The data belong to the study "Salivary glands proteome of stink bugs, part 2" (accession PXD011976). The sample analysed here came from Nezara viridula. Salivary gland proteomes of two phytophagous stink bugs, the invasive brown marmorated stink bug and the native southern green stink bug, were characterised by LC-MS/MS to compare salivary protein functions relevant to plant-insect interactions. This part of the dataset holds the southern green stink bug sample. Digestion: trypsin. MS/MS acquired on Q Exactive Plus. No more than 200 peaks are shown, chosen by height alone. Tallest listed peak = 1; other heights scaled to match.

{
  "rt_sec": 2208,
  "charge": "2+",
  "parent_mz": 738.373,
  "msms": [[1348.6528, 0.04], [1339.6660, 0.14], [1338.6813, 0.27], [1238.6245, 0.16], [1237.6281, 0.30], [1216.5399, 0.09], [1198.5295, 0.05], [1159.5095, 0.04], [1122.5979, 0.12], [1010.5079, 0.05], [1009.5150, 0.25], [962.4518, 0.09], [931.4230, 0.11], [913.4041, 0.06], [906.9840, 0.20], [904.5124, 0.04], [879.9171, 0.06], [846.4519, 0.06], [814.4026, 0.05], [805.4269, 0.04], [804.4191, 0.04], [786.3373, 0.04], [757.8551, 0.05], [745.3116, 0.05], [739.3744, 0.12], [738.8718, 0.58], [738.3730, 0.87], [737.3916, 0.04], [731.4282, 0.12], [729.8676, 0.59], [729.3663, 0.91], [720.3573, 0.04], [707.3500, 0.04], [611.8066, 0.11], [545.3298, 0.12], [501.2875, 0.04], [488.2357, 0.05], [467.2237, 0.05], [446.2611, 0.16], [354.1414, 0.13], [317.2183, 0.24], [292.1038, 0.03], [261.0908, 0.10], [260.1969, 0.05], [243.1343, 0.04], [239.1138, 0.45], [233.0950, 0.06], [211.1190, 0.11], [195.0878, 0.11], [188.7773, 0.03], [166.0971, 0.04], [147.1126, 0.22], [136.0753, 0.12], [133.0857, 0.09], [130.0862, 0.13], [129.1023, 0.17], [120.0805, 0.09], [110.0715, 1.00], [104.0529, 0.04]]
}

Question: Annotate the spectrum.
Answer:
imm H	110.0715
y1-H2O	129.1023
y1-NH3	130.0862
imm Y	136.0753
y1	147.1126
a2	211.1190
b2	239.1138
y2	260.1969
y3	317.2183
b3	354.1414
y4	446.2611
b4	467.2237
y5	545.3298
precursor-H2O^2	729.3663
precursor-H2O^2+i	729.8676
y7	731.4282
precursor^2	738.3730
precursor^2+i	738.8718
precursor^2+2i	739.3744
b6	745.3116
y8	846.4519
b8-H2O	913.4041
b8	931.4230
y9	1009.5150
y10	1122.5979
b10	1159.5095
b11-H2O	1198.5295
b11	1216.5399
y11	1237.6281
y11+i	1238.6245
y12	1338.6813

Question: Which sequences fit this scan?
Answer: HTDIYDSVVEGLK, probability 99%

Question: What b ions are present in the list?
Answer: b2, b3, b4, b6, b8, b10 and b11.